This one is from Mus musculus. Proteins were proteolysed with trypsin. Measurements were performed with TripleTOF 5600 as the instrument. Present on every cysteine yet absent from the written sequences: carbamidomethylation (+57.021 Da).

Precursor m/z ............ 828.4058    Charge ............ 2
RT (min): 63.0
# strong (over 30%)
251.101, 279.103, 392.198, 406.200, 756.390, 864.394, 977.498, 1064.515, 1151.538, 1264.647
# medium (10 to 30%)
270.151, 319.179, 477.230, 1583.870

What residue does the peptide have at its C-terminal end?
Residue: arginine (R).

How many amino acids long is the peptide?
15 residues in total.

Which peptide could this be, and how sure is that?
DYIISSLMQQASSGR (confidence 99%)

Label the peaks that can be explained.
  251.10 a2
  279.10 b2
  406.20 y4
  864.39 y8
  977.50 y9
  1064.52 y10
  1151.54 y11
  1264.65 y12

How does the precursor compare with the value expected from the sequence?
The computed m/z is 828.4065; the error is therefore -0.9 ppm.

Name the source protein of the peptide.
Sodium-dependent phosphate transport protein 1 (Slc17a1, Q61983), residues 234 to 248 (other genes whose proteins hold it: 1).

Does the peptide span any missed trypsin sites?
Zero.